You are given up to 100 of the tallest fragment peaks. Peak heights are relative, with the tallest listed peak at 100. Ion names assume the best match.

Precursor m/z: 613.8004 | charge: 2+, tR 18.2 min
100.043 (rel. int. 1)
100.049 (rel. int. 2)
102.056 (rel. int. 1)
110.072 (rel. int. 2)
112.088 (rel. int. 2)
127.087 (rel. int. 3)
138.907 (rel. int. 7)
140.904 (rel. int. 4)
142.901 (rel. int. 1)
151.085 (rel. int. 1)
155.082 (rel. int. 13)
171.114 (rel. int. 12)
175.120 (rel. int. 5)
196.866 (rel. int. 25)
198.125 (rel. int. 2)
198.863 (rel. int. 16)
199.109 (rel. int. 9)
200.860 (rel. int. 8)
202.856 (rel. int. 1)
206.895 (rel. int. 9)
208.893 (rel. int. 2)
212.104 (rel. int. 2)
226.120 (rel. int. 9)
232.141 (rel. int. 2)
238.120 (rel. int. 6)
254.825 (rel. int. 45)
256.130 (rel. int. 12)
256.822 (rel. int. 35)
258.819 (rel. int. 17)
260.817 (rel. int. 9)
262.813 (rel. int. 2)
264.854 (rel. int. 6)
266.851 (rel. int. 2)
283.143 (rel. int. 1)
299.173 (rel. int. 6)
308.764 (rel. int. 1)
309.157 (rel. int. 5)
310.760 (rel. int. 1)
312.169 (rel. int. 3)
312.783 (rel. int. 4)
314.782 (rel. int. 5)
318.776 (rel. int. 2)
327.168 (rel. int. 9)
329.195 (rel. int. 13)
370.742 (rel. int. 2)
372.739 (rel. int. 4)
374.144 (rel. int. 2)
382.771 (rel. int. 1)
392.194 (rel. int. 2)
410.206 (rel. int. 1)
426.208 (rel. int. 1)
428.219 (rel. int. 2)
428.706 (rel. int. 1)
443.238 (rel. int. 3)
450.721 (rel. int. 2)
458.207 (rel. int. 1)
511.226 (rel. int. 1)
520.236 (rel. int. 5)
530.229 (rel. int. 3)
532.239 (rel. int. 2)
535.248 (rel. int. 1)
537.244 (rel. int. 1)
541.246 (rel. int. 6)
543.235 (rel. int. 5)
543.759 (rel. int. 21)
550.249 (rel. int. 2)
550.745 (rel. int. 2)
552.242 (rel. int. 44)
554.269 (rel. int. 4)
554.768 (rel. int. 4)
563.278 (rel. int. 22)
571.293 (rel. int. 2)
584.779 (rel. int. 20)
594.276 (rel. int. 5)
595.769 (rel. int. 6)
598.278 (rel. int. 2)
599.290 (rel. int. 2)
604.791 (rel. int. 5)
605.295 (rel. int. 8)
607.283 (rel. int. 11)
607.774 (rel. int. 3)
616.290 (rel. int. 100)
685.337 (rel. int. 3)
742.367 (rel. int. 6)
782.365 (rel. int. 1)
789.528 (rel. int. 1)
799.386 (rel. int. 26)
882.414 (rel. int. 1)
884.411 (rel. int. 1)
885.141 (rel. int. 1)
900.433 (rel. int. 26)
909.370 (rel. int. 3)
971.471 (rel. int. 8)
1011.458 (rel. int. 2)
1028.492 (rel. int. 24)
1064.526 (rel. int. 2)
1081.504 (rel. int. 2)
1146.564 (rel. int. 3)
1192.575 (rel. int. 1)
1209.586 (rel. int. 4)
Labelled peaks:
175.120 y1
232.141 y2
329.195 y3
443.238 y4
571.293 y5
685.337 y6
742.367 y7
799.386 y8
900.433 y9
450.721 y9^2+
971.471 y10
1028.492 y11
563.278 y12^2+
199.109 b2
256.130 b3
327.168 b4
428.219 b5
312.169 y3-NH3
426.208 y4-NH3
554.269 y5-NH3
782.365 y8-NH3
1011.458 y11-NH3
554.768 y12-NH3^2+
238.120 b3-H2O
309.157 b4-H2O
410.206 b5-H2O
171.114 a2
299.173 a4
604.791 prec-H2O^2+
226.120 internal-PGA
112.088 R-NH3 immonium
Proposed peptide: TPGATGGNQNPGR [high]
Molecular formula: C48H79N19O19; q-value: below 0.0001; Taxon: Candida albicans; Neutral mass: 1225.586 Da

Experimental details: In terms of species, the sample is from Candida albicans. Protein cleavage by trypsin. Data were collected with HCD fragmentation on LTQ Orbitrap Elite.